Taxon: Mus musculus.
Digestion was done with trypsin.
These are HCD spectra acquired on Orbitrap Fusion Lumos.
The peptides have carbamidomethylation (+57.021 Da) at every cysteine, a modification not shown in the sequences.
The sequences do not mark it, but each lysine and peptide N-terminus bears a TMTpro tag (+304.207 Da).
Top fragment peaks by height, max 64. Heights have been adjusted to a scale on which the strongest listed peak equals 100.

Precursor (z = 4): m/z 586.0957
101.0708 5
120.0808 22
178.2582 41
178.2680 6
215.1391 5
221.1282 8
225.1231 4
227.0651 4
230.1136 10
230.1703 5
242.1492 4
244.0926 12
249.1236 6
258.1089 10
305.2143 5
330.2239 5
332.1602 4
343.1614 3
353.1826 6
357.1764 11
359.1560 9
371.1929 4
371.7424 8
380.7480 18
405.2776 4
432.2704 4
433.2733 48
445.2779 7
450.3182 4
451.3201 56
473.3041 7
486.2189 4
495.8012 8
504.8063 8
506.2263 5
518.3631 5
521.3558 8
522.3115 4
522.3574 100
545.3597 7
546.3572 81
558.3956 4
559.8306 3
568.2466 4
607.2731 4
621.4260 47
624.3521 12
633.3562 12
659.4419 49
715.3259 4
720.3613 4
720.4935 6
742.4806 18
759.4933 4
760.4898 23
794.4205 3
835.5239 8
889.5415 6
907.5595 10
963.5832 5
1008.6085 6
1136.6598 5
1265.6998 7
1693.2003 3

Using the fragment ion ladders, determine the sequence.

The precursor ion (m/z 586.0957, charge 4+) has a neutral mass of 2340.354 Da.

y series, read from the C-terminus, starting from water plus a proton (19.018):
y1 451.3201: +432.3023 = K(+304.21)
y2 522.3574: +71.0373 = A
y3 621.4260: +99.0686 = V
y4 720.4935: +99.0675 = V
y5 835.5239: +115.0304 = D
y6 963.5832: +128.0593 = Q
The whole peptide (MH+) lies 1377.78 above the last y ion, matching residues not identified by this step

b-ion series, N-terminus onward, starting at 1.007 (a proton):
b1 433.2733: +432.2660 = Q with the terminal +304.21
b2 546.3572: +113.0839 = L/I
b3 659.4419: +113.0847 = L/I
b4 760.4898: +101.0479 = T
b5 907.5595: +147.0697 = F
b6 1008.6085: +101.0490 = T
b7 1136.6598: +128.0513 = Q
b8 1265.6998: +129.0400 = E

b 1265.6998 plus y 963.5832 differs from the neutral mass plus two protons by 113.09 = L/I

Matched to QLITFTQELQDVVAK, 2340.355 Da calc. Note that the steps do not separate L from I.

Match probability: 99%
Fragment matches:
522.3574 y2
546.3572 b2
451.3201 y1
659.4419 b3
433.2733 b1
621.4260 y3
760.4898 b4
120.0808 imm(F)
742.4806 b4-H2O
244.0926 int QD
357.1764 int LQD
230.1136 int TQ
907.5595 b5
258.1089 int QE
359.1560 int TQE
835.5239 y5
221.1282 int TF-CO
1265.6998 b8
1008.6085 b6
249.1236 int TF
353.1826 int QEL-H2O
720.4935 y4
889.5415 b5-H2O
305.2143 cleaved tag
215.1391 int IT
518.3631 a2
506.2263 int FTQE
101.0708 imm(Q)
1136.6598 b7
963.5832 y6
405.2776 a1
371.1929 int QEL
486.2189 int ELQD
242.1492 int LQ
343.1614 int QDV